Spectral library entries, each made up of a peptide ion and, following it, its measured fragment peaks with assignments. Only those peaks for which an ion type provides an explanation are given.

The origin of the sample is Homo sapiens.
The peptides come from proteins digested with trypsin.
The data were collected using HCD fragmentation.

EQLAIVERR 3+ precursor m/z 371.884
* x=102.0551 y=12.6 a1
* x=112.0870 y=6.3 imm(R-NH3)
* x=157.1332 y=24.3 int. LA-CO
* x=166.1133 y=21.7 y2^2
* x=175.1185 y=27.2 y1
* x=185.1280 y=14.7 int. LA
* x=185.1644 y=3.6 int. IV-CO
* x=213.1591 y=2.3 int. IV
* x=229.1179 y=1.6 int. VE
* x=230.6344 y=3.0 y3^2
* x=240.0972 y=38.6 b2-H2O
* x=241.0816 y=3.1 b2-NH3
* x=258.1077 y=4.3 b2
* x=271.6550 y=2.0 y4-NH3^2
* x=280.1684 y=35.0 y4^2
* x=284.1962 y=1.5 int. AIV
* x=298.2119 y=3.9 int. LAI
* x=313.2086 y=2.3 y2-H2O
* x=314.1925 y=2.9 y2-NH3
* x=328.1970 y=2.1 y5-NH3^2
* x=331.2193 y=13.4 y2
* x=336.7103 y=47.7 y5^2
* x=353.1810 y=8.9 b3-H2O
* x=413.2381 y=2.2 int. AIVE
* x=424.2184 y=1.4 b4-H2O
* x=428.7709 y=100.0 y7^2
* x=443.2348 y=8.3 y3-NH3
* x=460.2617 y=4.5 y3
* x=484.2867 y=37.2 y8-NH3^2
* x=492.7998 y=4.8 y8^2
* x=542.3033 y=16.4 y4-NH3
* x=559.3295 y=7.9 y4
* x=655.3871 y=5.3 y5-NH3
* x=672.4133 y=2.8 y5
* x=726.4239 y=4.1 y6-NH3
* x=743.4512 y=1.6 y6
Match probability: 99%